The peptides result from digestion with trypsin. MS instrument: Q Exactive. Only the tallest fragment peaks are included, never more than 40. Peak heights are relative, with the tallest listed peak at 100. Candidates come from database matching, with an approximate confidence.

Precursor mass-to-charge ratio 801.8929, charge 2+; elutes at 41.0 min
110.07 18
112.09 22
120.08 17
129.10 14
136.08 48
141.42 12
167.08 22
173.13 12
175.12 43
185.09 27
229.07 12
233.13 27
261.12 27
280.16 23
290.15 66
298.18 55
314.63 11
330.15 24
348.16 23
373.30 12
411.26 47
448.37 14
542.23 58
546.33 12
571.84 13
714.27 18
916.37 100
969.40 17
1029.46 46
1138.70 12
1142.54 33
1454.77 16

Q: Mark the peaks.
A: 916.37 y8 | 290.15 y2 | 542.23 y4 | 298.18 int(PSI) | 136.08 imm(Y) | 411.26 int(PSIL) | 1029.46 y9 | 175.12 y1 | 1142.54 y10 | 233.13 a2 | 185.09 int(PS) | 261.12 b2 | 330.15 b3-H2O | 348.16 b3 | 280.16 int(PSI-H2O) | 167.08 int(PS-H2O) | 714.27 y6 | 110.07 imm(H)

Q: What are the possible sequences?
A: YPSILITTGDHDDR
Confidence: 99%

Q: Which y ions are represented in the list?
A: y1, y2, y4, y6, y8, y9 and y10.

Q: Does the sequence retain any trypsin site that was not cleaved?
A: No site was missed.

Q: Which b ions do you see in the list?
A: b2 and b3.

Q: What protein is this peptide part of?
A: prolyl oligopeptidase (TPE_0822, S5ZYW0, Treponema pedis), residues 611 to 624.